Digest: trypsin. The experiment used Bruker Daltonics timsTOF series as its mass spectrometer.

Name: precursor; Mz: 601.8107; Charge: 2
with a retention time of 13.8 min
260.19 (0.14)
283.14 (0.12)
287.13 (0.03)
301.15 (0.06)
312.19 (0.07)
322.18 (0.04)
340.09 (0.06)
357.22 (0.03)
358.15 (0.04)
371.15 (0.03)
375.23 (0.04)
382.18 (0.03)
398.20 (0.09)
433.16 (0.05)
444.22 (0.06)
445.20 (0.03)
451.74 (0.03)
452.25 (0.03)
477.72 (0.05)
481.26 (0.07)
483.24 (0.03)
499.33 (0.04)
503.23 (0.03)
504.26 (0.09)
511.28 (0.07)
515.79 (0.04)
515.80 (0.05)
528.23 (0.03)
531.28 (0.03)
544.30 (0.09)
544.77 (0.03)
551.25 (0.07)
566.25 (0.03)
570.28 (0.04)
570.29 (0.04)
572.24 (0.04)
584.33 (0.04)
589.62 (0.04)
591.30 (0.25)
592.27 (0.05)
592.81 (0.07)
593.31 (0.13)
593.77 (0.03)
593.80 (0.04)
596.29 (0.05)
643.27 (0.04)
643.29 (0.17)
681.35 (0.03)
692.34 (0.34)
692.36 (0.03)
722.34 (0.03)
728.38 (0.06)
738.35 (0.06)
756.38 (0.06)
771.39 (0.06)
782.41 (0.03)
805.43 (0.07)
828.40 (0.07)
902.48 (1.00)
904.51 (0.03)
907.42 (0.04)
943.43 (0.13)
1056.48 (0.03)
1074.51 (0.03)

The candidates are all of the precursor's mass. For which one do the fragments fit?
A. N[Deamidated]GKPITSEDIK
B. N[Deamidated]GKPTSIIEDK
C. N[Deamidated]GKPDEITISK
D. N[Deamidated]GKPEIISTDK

Option: A; peptide: N[Deamidated]GKPITSEDIK. The b and y ion matches total 14 for A, 7 for B, 6 for C and 6 for D.

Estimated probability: 0.99
Fragment ions:
260.19 → y2+
375.23 → y3+
504.26 → y4+
591.30 → y5+
692.34 → y6+
805.43 → y7+
902.48 → y8+
451.74 → y8++
515.79 → y9++
544.30 → y10++
301.15 → b3+
398.20 → b4+
511.28 → b5+
828.40 → b8+
943.43 → b9+
357.22 → y3-H2O+
283.14 → b3-H2O+
681.35 → b7-H2O+
592.81 → prec-H2O++
593.31 → prec-NH3++
312.19 → int PIT
643.29 → int PITSED